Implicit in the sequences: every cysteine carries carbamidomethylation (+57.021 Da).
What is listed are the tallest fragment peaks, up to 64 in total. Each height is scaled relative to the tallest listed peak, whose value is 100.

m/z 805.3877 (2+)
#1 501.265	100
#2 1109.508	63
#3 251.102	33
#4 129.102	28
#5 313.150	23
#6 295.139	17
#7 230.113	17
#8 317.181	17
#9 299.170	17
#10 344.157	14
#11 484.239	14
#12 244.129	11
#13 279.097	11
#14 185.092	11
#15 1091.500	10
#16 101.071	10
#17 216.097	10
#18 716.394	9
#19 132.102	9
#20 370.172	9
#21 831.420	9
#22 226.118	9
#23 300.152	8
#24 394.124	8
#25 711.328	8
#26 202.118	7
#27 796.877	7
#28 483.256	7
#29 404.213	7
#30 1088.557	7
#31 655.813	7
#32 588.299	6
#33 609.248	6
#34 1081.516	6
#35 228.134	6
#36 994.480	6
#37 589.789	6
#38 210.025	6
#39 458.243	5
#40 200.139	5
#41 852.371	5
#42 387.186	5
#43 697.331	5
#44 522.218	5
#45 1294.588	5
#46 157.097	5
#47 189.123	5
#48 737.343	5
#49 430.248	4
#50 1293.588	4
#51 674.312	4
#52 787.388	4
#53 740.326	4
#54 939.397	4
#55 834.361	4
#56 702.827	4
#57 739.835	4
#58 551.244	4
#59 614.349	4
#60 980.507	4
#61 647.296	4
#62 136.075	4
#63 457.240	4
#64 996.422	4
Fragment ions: 132.102 = y1, 189.123 = y2, 317.181 = y3, 404.213 = y4, 501.265 = y5, 614.349 = y6, 1088.557 = y11, 279.097 = b2, 394.124 = b3, 522.218 = b4, 609.248 = b5, 737.343 = b6, 852.371 = b7, 939.397 = b8, 996.422 = b9, 1109.508 = b10, 1293.588 = b12, 647.296 = b12++, 711.328 = b13++, 739.835 = b14++, 299.170 = y3-H2O, 300.152 = y3-NH3, 387.186 = y4-NH3, 483.256 = y5-H2O, 484.239 = y5-NH3, 834.361 = b7-H2O, 1091.500 = b10-H2O, 251.102 = a2, 1081.516 = a10, 796.877 = precursor-NH3++, 157.097 = internal-PS-CO, 185.092 = internal-PS, 216.097 = internal-SQ, 244.129 = internal-DK, 295.139 = internal-PSQ-H2O, 313.150 = internal-PSQ, 370.172 = internal-PSQG, 101.071 = immonium Q, 136.075 = immonium Y, 1294.588 = b12 isotope
Peptide candidates:
1. DYDKSKDSGLPSQGL 0.99
Mods: none
Formula: C68H108N18O27
Calculated monoisotopic mass: 1608.7631 Da
Mass error: -1.4 ppm
Explained intensity: 74%
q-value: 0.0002
Protein match: Disks large homolog 2 (DLG2, Q15700)
Location: 546-560
Taxon: Homo sapiens
Precursor neutral mass: 1608.761 Da

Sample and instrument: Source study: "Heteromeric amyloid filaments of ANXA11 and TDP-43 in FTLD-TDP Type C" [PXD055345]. Sample species: Homo sapiens. The sample: material: prefrontal cortex, sarkosyl-insoluble filament extract; clinical group: FTLD-TDP type C; extract: sarkosyl-insoluble, chymotrypsin digest; fraction: 1. The peptides come from proteins digested with chymotrypsin. The peptide ions were fragmented by HCD; the mass spectrometer was Q Exactive Plus.